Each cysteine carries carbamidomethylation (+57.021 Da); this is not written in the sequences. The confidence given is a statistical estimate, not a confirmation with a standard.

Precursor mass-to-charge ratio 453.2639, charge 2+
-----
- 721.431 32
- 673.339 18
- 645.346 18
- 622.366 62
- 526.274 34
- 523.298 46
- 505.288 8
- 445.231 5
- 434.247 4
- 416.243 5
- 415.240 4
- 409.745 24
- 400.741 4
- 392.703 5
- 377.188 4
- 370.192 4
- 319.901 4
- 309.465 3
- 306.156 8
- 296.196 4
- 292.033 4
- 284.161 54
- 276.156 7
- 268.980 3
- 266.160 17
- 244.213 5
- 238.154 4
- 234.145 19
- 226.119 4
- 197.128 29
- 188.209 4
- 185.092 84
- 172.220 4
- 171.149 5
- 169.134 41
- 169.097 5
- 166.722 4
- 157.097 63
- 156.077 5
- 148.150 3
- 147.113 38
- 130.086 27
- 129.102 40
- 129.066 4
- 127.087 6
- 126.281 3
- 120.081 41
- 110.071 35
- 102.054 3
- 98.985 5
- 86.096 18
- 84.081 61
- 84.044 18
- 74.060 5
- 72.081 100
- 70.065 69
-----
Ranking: {"SPVVAPAHK": "99%"}
Modified residues: none | Elemental formula: C41H68N12O11 | Monoisotopic mass: 904.5131 Da | Share of listed intensity explained: 69% | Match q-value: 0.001 | Order not shown by the fragments: A5-H8
Explained peaks: 70.07: imm(P), 72.08: imm(V), 84.08: imm(K-NH3), 110.07: imm(H), 129.10: y1-H2O, 130.09: y1-NH3, 147.11: y1, 157.10: a2, 169.10: internal-AP, 169.13: internal-PV-CO, 185.09: b2, 197.13: internal-PV, 266.16: y2-H2O, 284.16: b3, 296.20: internal-PVV, 306.16: internal-PAH, 409.75: y8++, 434.25: y4-H2O, 523.30: y5, 721.43: y7

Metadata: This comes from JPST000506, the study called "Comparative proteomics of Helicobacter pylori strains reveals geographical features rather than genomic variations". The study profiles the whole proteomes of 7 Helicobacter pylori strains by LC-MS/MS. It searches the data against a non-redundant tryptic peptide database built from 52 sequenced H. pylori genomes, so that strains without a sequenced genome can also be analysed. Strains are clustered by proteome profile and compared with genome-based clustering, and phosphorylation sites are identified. Recorded for this sample: organism: Helicobacter pylori. The proteins underwent trypsin digestion.